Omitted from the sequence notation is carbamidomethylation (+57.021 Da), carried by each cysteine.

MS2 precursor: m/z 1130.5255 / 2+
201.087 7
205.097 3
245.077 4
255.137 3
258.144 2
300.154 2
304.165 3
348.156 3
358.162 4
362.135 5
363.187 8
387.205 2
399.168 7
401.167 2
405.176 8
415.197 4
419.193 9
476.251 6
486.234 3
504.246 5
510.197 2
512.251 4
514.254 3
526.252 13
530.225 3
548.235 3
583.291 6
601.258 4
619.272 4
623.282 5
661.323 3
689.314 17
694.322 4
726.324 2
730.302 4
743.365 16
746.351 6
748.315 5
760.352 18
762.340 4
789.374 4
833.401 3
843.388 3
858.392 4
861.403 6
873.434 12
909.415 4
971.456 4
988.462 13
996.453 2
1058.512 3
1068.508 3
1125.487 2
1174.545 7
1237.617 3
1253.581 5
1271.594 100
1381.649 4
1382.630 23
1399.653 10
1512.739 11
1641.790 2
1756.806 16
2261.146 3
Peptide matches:
1. AEFGVDELQPWDIAYYSEK: 0.99
Chemical formula: C105H146N22O34
Calculated mass: 2259.0372 Da
Mass error: -0.3 ppm
Backbone bonds with an ion: 15 of 18
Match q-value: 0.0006
Assignments:
y3: 363.187
y4: 526.252
y5: 689.314
y6: 760.352
y7: 873.434
y8: 988.462
y9: 1174.545
y10: 1271.594
y11: 1399.653
y12: 1512.739
y13: 1641.790
y14: 1756.806
b2: 201.087
b3: 348.156
b4: 405.176
b5: 504.246
b6: 619.272
b7: 748.315
b8: 861.403
y2-H2O: 258.144
y10-H2O: 1253.581
y11-H2O: 1381.649
y11-NH3: 1382.630
b5-H2O: 486.234
b6-H2O: 601.258
b7-H2O: 730.302
b8-H2O: 843.388
b9-H2O: 971.456
b10-H2O: 1068.508
a5: 476.251
a8: 833.401
internal-FG: 205.097
internal-DE: 245.077
internal-DIA: 300.154
internal-FGV: 304.165
internal-DEL: 358.162
internal-PWD: 399.168
internal-GVDE: 401.167
internal-WDI: 415.197
internal-FGVD: 419.193
internal-PWDI: 512.251
internal-PWDIA: 583.291
internal-PWDIAY: 746.351

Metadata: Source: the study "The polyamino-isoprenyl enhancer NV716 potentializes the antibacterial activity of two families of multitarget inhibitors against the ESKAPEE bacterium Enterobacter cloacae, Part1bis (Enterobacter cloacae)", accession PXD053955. Sample organism: Enterobacter cloacae. Recorded for this sample: strain: ATCC 23355; material: cell lysate; extract: streptavidin enrichment of click-labelled proteins. The proteins had been digested by trypsin. Analysis was carried out on Q Exactive Plus. Peaks come from MaxQuant's processed lists, in which most multiply charged fragments are given as 1+.